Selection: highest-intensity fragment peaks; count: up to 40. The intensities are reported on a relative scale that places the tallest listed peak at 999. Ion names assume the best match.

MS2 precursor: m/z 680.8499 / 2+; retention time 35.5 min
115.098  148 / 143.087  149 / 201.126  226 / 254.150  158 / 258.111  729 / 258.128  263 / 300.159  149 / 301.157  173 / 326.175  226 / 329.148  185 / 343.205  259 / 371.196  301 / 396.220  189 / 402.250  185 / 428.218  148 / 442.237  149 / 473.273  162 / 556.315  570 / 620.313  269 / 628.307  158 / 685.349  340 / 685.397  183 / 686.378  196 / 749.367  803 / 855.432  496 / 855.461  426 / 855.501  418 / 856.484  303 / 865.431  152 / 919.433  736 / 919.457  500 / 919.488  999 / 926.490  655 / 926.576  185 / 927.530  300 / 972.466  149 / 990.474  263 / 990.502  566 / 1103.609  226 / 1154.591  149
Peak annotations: y(3) +NLR = 402.250, y(4) +A = 473.273, y(5) +M(ox) = 620.313, y(6) +E = 749.367, y(8) +GL = 919.457, y(9) +A = 990.502, y(10) +L = 1103.609, b(2) +AA = 143.087, b(3) +D = 258.111, b(4) +L = 371.196, b(5) +A = 442.237, y(9)-H2O = 972.466, a(4) = 343.205, internal ADL = 300.159
Interpretation: AADLAGLEM(ox)ANLR - 99%
Molecular formula: C56H97N17O20S
Error: +2.6 ppm
Cleavages seen: 8 of 12
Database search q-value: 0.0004
Observed mass: 1359.685 Da
Residues the ladder does not order: G6-L7, N11-R13

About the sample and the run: Species in the dataset: Arabidopsis thaliana and Zea mays. Protease used: trypsin. The peptides were measured on TripleTOF 5600.